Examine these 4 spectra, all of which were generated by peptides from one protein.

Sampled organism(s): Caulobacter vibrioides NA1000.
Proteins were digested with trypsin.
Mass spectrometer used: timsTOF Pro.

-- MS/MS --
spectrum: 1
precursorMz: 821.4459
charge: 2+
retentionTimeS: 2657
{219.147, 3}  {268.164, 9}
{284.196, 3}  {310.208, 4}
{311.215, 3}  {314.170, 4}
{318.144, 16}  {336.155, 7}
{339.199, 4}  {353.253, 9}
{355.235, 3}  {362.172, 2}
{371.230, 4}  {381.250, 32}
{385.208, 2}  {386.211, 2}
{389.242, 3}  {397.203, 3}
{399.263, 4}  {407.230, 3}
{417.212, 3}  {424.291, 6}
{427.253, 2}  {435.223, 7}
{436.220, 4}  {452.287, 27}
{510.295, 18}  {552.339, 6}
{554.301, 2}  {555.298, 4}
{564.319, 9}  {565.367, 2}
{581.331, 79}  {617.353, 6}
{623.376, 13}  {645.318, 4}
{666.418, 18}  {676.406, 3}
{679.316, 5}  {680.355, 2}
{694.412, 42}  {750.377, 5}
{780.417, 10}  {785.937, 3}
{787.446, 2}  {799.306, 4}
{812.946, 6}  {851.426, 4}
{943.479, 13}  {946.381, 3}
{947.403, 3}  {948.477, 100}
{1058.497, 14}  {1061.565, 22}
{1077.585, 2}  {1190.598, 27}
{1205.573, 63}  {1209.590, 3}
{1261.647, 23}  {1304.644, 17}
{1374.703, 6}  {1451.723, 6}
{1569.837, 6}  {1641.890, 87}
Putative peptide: APVLAEIPTADFLER
Conf.: 99%
Other possibilities: nothing close
Marked peaks: 268.164 (b3+); 284.196 (int VLA); 314.170 (int LAE); 353.253 (a4+); 381.250 (b4+); 417.212 (y7-H2O++); 424.291 (a5+); 427.253 (int LAEI); 452.287 (b5+); 510.295 (int PVLAE); 564.319 (y4+); 581.331 (b6+); 623.376 (int PVLAEI); 666.418 (a7+); 676.406 (b7-H2O+); 694.412 (b7+); 750.377 (y6+); 785.937 (y14++); 851.426 (y7+); 948.477 (y8+); 1061.565 (y9+); 1190.598 (y10+); 1261.647 (y11+); 1641.890 (prec+)

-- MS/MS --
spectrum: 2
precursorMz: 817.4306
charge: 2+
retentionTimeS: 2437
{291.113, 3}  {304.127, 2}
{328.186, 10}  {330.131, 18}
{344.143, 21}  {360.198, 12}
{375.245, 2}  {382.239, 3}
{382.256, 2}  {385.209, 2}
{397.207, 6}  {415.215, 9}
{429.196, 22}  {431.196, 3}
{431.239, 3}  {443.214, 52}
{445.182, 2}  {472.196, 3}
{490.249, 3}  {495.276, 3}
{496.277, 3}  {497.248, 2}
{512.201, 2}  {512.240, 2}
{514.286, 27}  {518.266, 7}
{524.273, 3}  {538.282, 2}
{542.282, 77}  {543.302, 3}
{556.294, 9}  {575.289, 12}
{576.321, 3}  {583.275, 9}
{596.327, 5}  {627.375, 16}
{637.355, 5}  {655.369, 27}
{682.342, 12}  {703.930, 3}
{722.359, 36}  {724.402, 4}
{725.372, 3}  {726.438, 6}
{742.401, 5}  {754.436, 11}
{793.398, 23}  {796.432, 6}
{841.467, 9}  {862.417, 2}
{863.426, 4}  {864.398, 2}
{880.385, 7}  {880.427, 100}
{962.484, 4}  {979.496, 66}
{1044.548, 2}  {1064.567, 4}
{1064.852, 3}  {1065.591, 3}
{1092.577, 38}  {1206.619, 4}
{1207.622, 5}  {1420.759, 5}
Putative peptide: VIDDVIVSAFGSAGQR
Conf.: 99%
Other possibilities: nothing close
Marked peaks: 328.186 (b3+); 330.131 (int DDV); 344.143 (int IDD); 360.198 (y3+); 397.207 (y8++); 431.239 (y4+); 443.214 (b4+); 490.249 (y10++); 514.286 (a5+); 518.266 (y5+); 524.273 (b5-H2O+); 538.282 (y11-NH3++); 542.282 (b5+); 575.289 (y6+); 596.327 (y12++); 627.375 (a6+); 637.355 (b6-H2O+); 655.369 (b6+); 722.359 (y7+); 726.438 (a7+); 754.436 (b7+); 793.398 (y8+); 841.467 (b8+); 862.417 (y9-H2O+); 880.427 (y9+); 979.496 (y10+); 1092.577 (y11+)

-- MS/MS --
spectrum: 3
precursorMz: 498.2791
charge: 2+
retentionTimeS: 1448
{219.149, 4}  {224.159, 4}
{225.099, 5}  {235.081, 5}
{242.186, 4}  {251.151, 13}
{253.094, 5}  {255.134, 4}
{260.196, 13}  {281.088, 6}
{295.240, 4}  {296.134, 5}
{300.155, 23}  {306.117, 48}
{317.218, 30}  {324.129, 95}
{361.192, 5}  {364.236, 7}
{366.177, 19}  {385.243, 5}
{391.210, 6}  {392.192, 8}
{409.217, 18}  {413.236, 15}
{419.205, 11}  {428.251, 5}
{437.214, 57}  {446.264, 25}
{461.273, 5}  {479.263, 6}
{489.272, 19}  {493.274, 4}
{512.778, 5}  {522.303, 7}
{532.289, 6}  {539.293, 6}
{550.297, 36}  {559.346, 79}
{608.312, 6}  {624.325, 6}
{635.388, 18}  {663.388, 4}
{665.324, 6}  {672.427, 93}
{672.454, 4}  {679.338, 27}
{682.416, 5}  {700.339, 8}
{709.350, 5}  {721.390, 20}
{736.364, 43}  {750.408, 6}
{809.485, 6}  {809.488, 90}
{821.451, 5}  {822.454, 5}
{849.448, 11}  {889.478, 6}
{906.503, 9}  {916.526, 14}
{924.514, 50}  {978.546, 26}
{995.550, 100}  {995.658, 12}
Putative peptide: ADHIIEGLK
Conf.: 99%
Other possibilities: nothing close
Marked peaks: 225.099 (int DH-CO); 242.186 (y2-H2O+); 251.151 (int HI); 253.094 (int DH); 260.196 (y2+); 296.134 (a3+); 300.155 (int IEG); 306.117 (b3-H2O+); 317.218 (y3+); 324.129 (b3+); 364.236 (int HII); 366.177 (int DHI); 409.217 (a4+); 413.236 (int IIEG); 419.205 (b4-H2O+); 428.251 (y4-H2O+); 437.214 (b4+); 446.264 (y4+); 479.263 (int DHII); 489.272 (prec-H2O++); 493.274 (int HIIE); 522.303 (a5+); 532.289 (b5-H2O+); 550.297 (b5+); 559.346 (y5+); 672.427 (y6+); 679.338 (b6+); 736.364 (b7+); 809.488 (y7+); 821.451 (a8+); 822.454 (a8+ iso1); 849.448 (b8+); 906.503 (y8-H2O+); 924.514 (y8+); 995.550 (prec+)

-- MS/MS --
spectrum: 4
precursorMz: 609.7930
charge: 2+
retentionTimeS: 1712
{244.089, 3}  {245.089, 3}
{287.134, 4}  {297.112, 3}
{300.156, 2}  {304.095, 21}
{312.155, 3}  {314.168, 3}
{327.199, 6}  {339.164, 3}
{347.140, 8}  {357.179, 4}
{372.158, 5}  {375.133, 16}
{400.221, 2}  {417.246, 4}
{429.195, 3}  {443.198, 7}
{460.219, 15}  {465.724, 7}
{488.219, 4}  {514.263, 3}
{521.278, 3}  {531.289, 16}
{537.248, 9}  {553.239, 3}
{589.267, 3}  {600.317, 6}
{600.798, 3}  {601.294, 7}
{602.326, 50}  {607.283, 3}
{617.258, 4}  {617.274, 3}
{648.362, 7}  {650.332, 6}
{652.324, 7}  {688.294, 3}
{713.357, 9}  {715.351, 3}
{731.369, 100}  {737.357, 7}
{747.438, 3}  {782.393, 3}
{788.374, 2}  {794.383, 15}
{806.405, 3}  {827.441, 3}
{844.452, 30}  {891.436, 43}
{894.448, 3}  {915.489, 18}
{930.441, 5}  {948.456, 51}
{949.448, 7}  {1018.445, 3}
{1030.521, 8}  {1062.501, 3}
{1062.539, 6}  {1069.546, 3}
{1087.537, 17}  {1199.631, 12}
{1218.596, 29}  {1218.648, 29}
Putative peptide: MGDALEANIER
Conf.: 99%
Other possibilities: nothing close
Marked peaks: 287.134 (y2-NH3+); 300.156 (int DAL); 304.095 (b3+); 347.140 (a4+); 357.179 (y6-H2O++); 375.133 (b4+); 400.221 (y3-NH3+); 417.246 (y3+); 429.195 (int DALE); 460.219 (a5+); 488.219 (b5+); 514.263 (y4-NH3+); 531.289 (y4+); 589.267 (a6+); 602.326 (y5+); 617.258 (b6+); 688.294 (b7+); 713.357 (y6-H2O+); 731.369 (y6+); 844.452 (y7+); 915.489 (y8+); 1030.521 (y9+); 1087.537 (y10+)

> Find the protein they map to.
Bifunctional protein PutA (putA, A0A0H3C5Q1).

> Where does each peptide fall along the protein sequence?
MGDALEANIER (609-619), VIDDVIVSAFGSAGQR (807-822), ADHIIEGLK (836-844), APVLAEIPTADFLER (901-915).

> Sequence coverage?
They cover 5% of the protein, 51 of its 1029 residues.